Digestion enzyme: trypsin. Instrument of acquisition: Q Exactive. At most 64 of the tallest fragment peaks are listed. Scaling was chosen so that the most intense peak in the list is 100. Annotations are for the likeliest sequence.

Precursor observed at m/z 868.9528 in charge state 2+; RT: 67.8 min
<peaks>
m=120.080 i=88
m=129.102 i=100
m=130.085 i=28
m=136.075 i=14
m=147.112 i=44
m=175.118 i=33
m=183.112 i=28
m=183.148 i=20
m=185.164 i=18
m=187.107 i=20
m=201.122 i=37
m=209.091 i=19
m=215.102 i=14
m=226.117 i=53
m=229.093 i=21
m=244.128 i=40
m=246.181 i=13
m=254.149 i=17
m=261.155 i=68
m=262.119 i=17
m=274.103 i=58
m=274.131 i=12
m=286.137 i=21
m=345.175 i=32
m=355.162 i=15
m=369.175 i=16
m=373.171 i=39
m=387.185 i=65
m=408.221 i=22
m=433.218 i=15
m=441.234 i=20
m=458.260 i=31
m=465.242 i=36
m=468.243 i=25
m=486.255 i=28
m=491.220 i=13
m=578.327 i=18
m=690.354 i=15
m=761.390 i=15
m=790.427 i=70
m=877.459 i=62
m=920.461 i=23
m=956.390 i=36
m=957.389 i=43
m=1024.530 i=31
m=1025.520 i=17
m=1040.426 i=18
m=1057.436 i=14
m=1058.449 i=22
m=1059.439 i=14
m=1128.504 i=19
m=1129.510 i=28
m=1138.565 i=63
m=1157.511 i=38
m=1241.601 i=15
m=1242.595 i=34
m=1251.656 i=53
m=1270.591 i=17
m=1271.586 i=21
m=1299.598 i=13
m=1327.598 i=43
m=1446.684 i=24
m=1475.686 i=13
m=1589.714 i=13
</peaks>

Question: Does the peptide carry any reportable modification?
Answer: No.

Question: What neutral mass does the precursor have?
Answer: Mass (neutral) 1735.891 Da, computed as (m/z − 1.00728) × 2.

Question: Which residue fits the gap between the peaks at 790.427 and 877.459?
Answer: For a gap of 87.032, the match is serine (S), with residue mass 87.032.

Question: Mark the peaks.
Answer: 129.102 y1-H2O, 120.080 immonium F, 790.427 y8, 387.185 b4, 1138.565 y11, 877.459 y9, 274.103 internal SAD, 1251.656 y12, 147.112 y1, 373.171 internal SADV, 201.122 b2, 1024.530 y10, 458.260 a5, 130.085 y1-NH3, 183.112 b2-H2O, 486.255 b5, 468.243 b5-H2O, 286.137 internal ADV, 254.149 b3-H2O, 369.175 b4-H2O, 246.181 y2

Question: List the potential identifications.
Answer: {"LSADVINFSPSSSSVVK": "99%"}
Further peaks fit a co-eluting peptide: RFEMYNDTVLGFNK/2 at m/z 867.41, with 261.155 y2, 408.221 y3, 433.218 b3, 465.242 y4, 578.327 y5, 956.390 b7, 1057.436 b8